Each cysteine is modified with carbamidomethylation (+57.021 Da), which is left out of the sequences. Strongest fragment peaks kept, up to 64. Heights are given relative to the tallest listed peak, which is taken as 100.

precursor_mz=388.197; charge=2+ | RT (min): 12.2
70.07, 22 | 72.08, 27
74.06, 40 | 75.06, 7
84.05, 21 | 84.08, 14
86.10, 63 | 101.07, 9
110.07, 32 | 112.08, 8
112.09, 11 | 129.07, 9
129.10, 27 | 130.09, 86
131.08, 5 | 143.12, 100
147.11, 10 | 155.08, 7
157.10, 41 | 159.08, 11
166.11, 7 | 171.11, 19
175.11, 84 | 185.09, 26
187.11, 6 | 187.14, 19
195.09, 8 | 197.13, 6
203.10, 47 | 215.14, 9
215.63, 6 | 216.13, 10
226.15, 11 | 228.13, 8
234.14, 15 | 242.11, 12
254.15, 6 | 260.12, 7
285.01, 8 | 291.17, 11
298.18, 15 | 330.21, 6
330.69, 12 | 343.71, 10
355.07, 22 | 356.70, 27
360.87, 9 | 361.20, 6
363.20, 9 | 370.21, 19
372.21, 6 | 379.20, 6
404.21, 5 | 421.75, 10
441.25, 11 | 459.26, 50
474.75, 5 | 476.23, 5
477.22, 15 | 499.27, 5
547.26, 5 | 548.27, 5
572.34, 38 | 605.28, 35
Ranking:
  GIGAACAR (0.98)
Molecular formula: C30H54N12O10S
Calculated mass: 774.3807 Da
Bonds covered: 4 of 7
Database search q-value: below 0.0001
Protein match: Short chain dehydrogenase (FRAAL3084, Q0RL77)
Protein positions: 21-28
Organism: Frankia alni
Measured neutral mass: 774.379 Da
Order taken from the database: G1-I2, C6-R8
Interpreted peaks:
ion	m/z
y4	477.22
y5	548.27
y6	605.28
b2	171.11
b3	228.13
b5	370.21
a2	143.12
immonium L/I	86.10
immonium R-NH3	112.09

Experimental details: Taxon: Frankia alni ACN14a. Sample conditions: strain: ACN14a. Protease: trypsin. Run on Q Exactive.